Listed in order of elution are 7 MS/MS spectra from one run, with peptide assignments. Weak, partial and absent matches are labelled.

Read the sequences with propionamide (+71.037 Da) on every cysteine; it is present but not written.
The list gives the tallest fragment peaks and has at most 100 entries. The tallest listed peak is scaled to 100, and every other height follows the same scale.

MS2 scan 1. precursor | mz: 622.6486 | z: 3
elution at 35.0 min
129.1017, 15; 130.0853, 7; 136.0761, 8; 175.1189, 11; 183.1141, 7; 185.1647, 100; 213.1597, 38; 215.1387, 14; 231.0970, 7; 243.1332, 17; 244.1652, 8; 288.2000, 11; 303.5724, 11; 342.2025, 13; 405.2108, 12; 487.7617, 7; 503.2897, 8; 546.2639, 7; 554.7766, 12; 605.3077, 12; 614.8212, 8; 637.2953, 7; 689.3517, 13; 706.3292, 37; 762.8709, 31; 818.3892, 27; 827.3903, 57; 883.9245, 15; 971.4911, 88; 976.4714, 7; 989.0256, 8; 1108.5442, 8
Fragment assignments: y1 at 175.1189, y4 at 503.2897, y6 at 689.3517, y9 at 971.4911, y10 at 1108.5442, y10++ at 554.7766, y13++ at 706.3292, y14++ at 762.8709, y15++ at 827.3903, y16++ at 883.9245, b2 at 213.1597, b3 at 342.2025, y10-NH3++ at 546.2639, y15-H2O++ at 818.3892, a2 at 185.1647, internal LE-CO at 215.1387, internal LE at 243.1332
Proposed peptide: VLELSESHPANGEQTVR, probability 0.99
Error: -2.1 ppm
Explained intensity: 79%
Cleavages seen: 9 of 16
Observed mass: 1864.924 Da
Order not shown by the fragments: S5-S7, P9-N11, G12-E13, Q14-V16

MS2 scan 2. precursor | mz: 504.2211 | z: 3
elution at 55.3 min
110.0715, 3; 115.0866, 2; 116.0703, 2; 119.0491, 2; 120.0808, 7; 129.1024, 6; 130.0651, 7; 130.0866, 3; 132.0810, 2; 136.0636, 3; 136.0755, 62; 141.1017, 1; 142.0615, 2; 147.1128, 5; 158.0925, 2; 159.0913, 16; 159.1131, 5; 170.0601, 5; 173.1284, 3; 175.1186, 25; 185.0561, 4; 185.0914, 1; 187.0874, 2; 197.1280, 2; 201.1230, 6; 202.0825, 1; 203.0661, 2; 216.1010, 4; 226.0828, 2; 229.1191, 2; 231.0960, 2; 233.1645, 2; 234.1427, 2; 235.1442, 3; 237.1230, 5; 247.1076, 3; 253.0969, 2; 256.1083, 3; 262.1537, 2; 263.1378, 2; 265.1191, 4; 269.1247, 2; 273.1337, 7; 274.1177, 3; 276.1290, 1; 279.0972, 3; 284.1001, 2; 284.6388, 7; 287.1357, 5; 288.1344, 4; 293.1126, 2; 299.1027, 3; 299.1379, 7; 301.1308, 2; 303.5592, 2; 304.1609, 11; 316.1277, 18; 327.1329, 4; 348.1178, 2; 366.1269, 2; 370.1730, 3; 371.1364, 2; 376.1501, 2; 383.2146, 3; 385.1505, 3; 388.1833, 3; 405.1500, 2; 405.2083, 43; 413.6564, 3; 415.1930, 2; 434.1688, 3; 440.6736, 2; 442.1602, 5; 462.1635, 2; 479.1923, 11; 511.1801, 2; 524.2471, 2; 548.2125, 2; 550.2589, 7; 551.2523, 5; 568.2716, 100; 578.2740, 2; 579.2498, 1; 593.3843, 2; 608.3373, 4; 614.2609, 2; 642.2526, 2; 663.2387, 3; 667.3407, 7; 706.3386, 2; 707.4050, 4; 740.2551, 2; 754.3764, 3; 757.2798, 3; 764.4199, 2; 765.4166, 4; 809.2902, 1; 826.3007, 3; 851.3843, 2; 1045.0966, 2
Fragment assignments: y1 at 175.1186, y2 at 304.1609, y3 at 405.2083, y4 at 568.2716, y4++ at 284.6388, y5 at 667.3407, y6 at 754.3764, b2 at 316.1277, b3 at 479.1923, b4 at 642.2526, b5 at 757.2798, y1-NH3 at 158.0925, y2-NH3 at 287.1357, y3-NH3 at 388.1833, y4-H2O at 550.2589, y4-NH3++ at 276.1290, y7-H2O at 851.3843, b6-H2O at 826.3007, a2 at 288.1344, a4 at 614.2609, internal DS-H2O at 185.0561, internal DS at 203.0661, internal TE at 231.0960, internal VY-CO at 235.1442, internal YT-CO at 237.1230, internal YT-H2O at 247.1076, internal VY at 263.1378, internal YT at 265.1191, internal YD at 279.0972, internal EY at 293.1126, internal YY-CO at 299.1379, internal YY at 327.1329, internal YDS-H2O at 348.1178, internal YDS at 366.1269, internal YYD at 442.1602, imm Y at 136.0755, imm W at 159.0913
Proposed peptide: WEYYDSVYTER, probability 0.99
Error: +0.2 ppm
Explained intensity: 69%
Cleavages seen: 9 of 10
Observed mass: 1509.641 Da
Order not shown by the fragments: W1-E2

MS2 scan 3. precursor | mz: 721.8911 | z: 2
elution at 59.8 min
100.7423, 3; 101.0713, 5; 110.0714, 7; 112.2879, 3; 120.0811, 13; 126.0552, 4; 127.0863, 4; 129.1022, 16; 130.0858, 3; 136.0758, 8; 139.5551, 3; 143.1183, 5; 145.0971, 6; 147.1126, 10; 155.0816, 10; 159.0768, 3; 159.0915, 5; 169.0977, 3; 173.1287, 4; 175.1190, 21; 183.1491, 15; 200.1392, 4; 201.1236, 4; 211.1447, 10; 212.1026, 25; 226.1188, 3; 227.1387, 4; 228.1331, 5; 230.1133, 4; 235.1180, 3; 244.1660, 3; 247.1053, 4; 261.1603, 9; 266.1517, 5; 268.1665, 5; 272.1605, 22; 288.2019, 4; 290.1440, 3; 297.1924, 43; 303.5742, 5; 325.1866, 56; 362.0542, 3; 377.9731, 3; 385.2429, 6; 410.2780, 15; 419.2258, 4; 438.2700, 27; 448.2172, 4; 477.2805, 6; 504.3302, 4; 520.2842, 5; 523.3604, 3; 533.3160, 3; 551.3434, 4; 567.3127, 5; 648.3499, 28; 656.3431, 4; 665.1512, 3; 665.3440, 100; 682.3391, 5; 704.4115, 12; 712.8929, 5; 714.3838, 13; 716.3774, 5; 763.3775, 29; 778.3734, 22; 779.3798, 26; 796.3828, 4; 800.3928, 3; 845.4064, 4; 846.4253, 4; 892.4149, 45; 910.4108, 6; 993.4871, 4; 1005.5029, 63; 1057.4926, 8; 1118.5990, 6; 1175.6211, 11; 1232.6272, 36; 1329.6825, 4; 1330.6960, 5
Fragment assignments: y1 at 175.1190, y2 at 288.2019, y5 at 648.3499, y6 at 763.3775, y7 at 892.4149, y8 at 1005.5029, y9 at 1118.5990, y10 at 1175.6211, y11 at 1232.6272, y12 at 1329.6825, y12++ at 665.3440, b2 at 211.1447, b3 at 268.1665, b4 at 325.1866, b5 at 438.2700, y12-H2O++ at 656.3431, a2 at 183.1491, a4 at 297.1924, a5 at 410.2780, internal PG-CO at 127.0863, internal PG at 155.0816, internal PGG at 212.1026, internal GGI at 228.1331, internal PGGIIE at 567.3127, y12 isotope at 1330.6960
Proposed peptide: IPGGIIEDSCVLR, probability 0.90
Error: +5.4 ppm
Explained intensity: 63%
Cleavages seen: 10 of 12
Observed mass: 1441.768 Da
Order not shown by the fragments: S9-V11

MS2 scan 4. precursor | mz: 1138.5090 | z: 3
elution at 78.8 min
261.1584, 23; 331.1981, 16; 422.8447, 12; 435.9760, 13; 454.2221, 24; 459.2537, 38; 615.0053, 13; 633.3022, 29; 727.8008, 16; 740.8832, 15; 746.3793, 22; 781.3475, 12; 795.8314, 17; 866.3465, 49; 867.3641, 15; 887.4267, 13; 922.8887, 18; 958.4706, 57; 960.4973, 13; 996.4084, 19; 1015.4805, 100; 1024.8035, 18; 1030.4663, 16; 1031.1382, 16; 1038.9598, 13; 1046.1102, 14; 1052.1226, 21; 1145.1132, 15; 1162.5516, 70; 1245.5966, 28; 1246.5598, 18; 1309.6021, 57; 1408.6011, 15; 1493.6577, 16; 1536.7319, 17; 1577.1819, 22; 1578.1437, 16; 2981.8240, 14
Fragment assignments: y5 at 459.2537, y6 at 633.3022, y7 at 746.3793, y9 at 958.4706, y10 at 1015.4805, y11 at 1162.5516, y12 at 1309.6021, y14 at 1536.7319, y29++ at 1577.1819, b2 at 261.1584, b18++ at 996.4084, y12-CH4SO at 1245.5966
Proposed peptide: LFPAGLDQTDMHGDSEYNIM(+15.99)FGPDICGPGTK, probability 0.90
Error: +0.0 ppm
Explained intensity: 52%
Cleavages seen: 10 of 30
Observed mass: 3412.505 Da
Order not shown by the fragments: L1-F2, P3-Y17, P23-D24, G27-K31

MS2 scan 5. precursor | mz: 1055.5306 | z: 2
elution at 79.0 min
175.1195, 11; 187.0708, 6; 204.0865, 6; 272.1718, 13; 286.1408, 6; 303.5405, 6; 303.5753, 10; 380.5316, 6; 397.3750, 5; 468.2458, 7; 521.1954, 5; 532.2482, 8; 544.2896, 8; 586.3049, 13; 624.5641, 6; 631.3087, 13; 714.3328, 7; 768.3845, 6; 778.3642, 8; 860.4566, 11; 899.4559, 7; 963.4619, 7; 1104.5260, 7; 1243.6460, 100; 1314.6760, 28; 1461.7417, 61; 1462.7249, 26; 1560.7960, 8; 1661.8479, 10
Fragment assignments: y1 at 175.1195, y2 at 272.1718, y11 at 1243.6460, y12 at 1314.6760, y13 at 1461.7417, y14 at 1560.7960, y15 at 1661.8479, b2 at 187.0708, b3 at 286.1408, b5-H2O at 532.2482, b6-H2O at 631.3087, b7-H2O at 778.3642
Proposed peptide: EGVYTVFAPTNEAFQALPR, probability 0.99
Error: -3.1 ppm
Explained intensity: 66%
Cleavages seen: 9 of 18
Observed mass: 2109.047 Da
Order not shown by the fragments: E1-G2, P9-L17

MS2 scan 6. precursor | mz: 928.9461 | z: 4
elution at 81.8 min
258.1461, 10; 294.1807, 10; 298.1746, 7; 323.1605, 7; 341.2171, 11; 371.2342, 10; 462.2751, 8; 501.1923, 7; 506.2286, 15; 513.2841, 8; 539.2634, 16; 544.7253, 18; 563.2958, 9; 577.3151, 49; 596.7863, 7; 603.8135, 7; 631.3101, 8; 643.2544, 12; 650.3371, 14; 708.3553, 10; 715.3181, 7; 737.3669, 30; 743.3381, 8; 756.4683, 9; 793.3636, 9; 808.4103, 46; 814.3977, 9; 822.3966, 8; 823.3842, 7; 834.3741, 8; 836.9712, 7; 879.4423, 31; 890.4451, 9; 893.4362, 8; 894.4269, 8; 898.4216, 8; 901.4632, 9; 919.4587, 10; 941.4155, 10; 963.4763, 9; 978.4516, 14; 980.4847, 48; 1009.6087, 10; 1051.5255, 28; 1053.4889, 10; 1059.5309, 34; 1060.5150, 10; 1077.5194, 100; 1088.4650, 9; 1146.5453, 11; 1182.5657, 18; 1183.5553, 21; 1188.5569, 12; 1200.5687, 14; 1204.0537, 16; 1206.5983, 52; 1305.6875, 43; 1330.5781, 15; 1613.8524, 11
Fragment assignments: y2 at 294.1807, y4 at 577.3151, y5 at 708.3553, y6 at 822.3966, y7 at 893.4362, y9 at 1077.5194, y9++ at 539.2634, y21++ at 1204.0537, b4 at 462.2751, b11++ at 603.8135, b12 at 1305.6875, y10-H2O at 1188.5569, internal ISG at 258.1461, internal PIS at 298.1746, internal PDTVAF at 631.3101
Proposed peptide: KIGYNPDTVAFVPISGWNGDNM(+15.99)LEPSANMPWFK isolated at M+1, probability 0.65 or KIGYNPDTVAFVPISGWNGDDM(+15.99)LEPSANMPWFK, probability 0.25
Observed mass: 3711.755 Da (M+1 peak)

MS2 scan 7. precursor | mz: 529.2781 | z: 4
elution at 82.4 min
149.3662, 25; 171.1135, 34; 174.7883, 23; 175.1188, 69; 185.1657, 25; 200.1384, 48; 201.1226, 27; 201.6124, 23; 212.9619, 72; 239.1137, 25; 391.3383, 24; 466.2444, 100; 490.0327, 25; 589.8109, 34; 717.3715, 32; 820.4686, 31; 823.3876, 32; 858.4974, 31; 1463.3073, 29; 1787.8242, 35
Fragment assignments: y1 at 175.1188, y6 at 820.4686, y9++ at 589.8109, b2 at 239.1137, b4 at 466.2444, b7 at 823.3876
Proposed peptide: HTQVVEELTEQLEQFKR, probability 0.90
Error: +1.4 ppm
Explained intensity: 39%
Cleavages seen: 6 of 16
Observed mass: 2113.083 Da
Order not shown by the fragments: H1-T2, Q3-V4, V5-E7, T9-Q11, L12-K16

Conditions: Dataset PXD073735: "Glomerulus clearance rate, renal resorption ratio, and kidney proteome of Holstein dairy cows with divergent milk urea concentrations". The specimen is from Bos taurus. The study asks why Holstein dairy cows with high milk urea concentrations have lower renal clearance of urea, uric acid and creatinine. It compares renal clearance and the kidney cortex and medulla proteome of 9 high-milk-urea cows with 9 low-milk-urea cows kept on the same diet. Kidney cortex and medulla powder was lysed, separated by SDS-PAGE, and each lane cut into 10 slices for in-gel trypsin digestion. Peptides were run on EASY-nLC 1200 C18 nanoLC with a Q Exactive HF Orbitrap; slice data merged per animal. Sample details: strain: German Holstein; material: kidney cortex and medulla; medium: total mixed ration, 15% crude protein. Proteins were cut into peptides with trypsin. The peptides were measured on Q Exactive HF.